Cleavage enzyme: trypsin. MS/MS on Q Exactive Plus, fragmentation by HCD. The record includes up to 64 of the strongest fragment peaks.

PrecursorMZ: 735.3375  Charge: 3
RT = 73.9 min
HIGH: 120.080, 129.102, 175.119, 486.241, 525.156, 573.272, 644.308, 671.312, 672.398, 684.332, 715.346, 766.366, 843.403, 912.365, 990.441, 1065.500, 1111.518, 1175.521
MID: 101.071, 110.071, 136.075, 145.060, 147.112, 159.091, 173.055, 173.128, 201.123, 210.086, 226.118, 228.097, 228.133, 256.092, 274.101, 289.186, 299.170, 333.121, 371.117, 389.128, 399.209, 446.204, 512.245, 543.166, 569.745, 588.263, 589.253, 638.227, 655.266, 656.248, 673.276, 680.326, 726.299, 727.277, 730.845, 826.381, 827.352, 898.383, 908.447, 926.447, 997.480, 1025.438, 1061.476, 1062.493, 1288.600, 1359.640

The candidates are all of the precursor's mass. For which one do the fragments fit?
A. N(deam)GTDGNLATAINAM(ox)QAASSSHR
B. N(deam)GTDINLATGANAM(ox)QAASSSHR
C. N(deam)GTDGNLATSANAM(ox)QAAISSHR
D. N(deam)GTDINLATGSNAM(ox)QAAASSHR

A, peptide N(deam)GTDGNLATAINAM(ox)QAASSSHR. Number of matched b and y ions: 21 for A, 15 for B, 12 for C and 7 for D.

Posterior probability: 99%
Interpreted peaks: 175.119 [y1+], 399.209 [y3+], 486.241 [y4+], 573.272 [y5+], 644.308 [y6+], 715.346 [y7+], 843.403 [y8+], 990.441 [y9+], 1061.476 [y10+], 1175.521 [y11+], 588.263 [y11++], 1288.600 [y12+], 1359.640 [y13+], 680.326 [y13++], 730.845 [y14++], 766.366 [y15++], 908.447 [y18++], 173.055 [b2+], 274.101 [b3+], 389.128 [b4+], 673.276 [b7+], 826.381 [y8-NH3+], 926.447 [y9-CH4SO+], 997.480 [y10-CH4SO+], 1111.518 [y11-CH4SO+], 671.312 [y13-H2O++], 256.092 [b3-H2O+], 371.117 [b4-H2O+], 543.166 [b6-NH3+], 655.266 [b7-H2O+], 656.248 [b7-NH3+], 726.299 [b8-H2O+], 827.352 [b9-H2O+], 898.383 [b10-H2O+], 145.060 [a2+], 228.133 [int. NL], 299.170 [int. NLA], 333.121 [int. NAM(ox)], 446.204 [int. INAM(ox)], 101.071 [immonium Q], 110.071 [immonium H]